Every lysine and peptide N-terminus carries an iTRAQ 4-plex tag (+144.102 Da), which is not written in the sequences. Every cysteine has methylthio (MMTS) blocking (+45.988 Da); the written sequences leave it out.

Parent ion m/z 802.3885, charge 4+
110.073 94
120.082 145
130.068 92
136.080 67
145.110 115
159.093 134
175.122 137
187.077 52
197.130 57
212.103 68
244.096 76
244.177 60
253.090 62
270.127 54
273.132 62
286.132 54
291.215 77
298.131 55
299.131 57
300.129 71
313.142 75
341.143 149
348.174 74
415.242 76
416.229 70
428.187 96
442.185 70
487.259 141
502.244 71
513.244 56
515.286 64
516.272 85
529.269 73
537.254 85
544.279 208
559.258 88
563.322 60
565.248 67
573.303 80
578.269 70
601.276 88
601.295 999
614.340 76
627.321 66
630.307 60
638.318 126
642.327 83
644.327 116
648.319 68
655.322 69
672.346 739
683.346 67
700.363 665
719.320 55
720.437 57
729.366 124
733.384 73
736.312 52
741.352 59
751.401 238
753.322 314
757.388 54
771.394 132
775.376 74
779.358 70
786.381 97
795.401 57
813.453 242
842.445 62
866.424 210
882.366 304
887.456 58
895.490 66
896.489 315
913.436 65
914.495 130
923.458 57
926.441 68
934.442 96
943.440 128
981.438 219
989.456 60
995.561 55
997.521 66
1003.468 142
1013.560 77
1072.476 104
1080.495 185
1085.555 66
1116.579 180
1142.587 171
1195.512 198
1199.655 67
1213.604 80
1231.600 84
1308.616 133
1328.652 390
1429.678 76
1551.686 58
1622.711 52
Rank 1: VENNAMWTLFSPNETPDLHDLTGSAFR
ID confidence: almost certain, 99%
Mods: only the fixed ones
Chemical formula: C139[13C]3H212N37[15N]O45S
Mass error: -0.4 ppm
Explained intensity: 38%
Bond coverage: 14 of 26
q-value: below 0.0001
Source protein: Ribonucleoside-diphosphate reductase (DN052_09530, A0A2W1KDW0)
Location: 481-507
Taxon: Acidithiobacillus ferrooxidans
Annotated peaks: 175.122 (y1) | 638.318 (y6) | 751.401 (y7) | 866.424 (y8) | 502.244 (y9++) | 1116.579 (y10) | 1231.600 (y11) | 1328.652 (y12) | 1429.678 (y13) | 244.177 (b1) | 487.259 (b3) | 601.295 (b4) | 672.346 (b5) | 989.456 (b7) | 733.384 (y7-H2O) | 1213.604 (y11-H2O) | 655.322 (b5-NH3) | 1072.476 (b8-H2O) | 573.303 (a4) | 299.131 (int SPN) | 300.129 (int NNA) | 341.143 (int PNE) | 110.073 (Imm-H) | 120.082 (Imm-F) | 159.093 (Imm-W) | 145.110 (intact tag)

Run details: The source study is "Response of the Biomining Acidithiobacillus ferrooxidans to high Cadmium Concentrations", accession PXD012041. The biological source of the sample is Acidithiobacillus ferrooxidans ATCC 53993. Sample conditions: strain: ATCC 53993; material: cells; itraq mix: control (114), adapted to 100 mM CdSO4 (115), 60 min shock in 75 mM CdSO4 (116). Enzyme used for proteolysis: trypsin. Instrument = TripleTOF 5600.